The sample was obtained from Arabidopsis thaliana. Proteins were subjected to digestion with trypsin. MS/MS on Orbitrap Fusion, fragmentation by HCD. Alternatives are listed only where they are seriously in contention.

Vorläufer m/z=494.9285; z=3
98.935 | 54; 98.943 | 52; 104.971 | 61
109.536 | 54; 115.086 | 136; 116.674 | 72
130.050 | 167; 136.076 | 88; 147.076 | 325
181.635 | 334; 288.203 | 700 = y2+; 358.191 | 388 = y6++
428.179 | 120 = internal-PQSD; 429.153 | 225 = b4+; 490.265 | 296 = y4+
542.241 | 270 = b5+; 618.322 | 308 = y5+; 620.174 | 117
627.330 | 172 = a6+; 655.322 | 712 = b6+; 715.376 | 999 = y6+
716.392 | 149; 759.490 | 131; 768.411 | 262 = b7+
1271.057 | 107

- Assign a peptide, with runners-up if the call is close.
  SM[Oxidation]GHILIPQSDLR
Probability correct: 90%
Also possible: SMGH[Oxidation]ILIPQSDLR, 5%

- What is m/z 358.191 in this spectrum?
  The signal at m/z 358.191 is annotated y6++: the last 6 residues (PQSDLR), charge 2+.

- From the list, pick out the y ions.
  y2, y4, y5 and y6.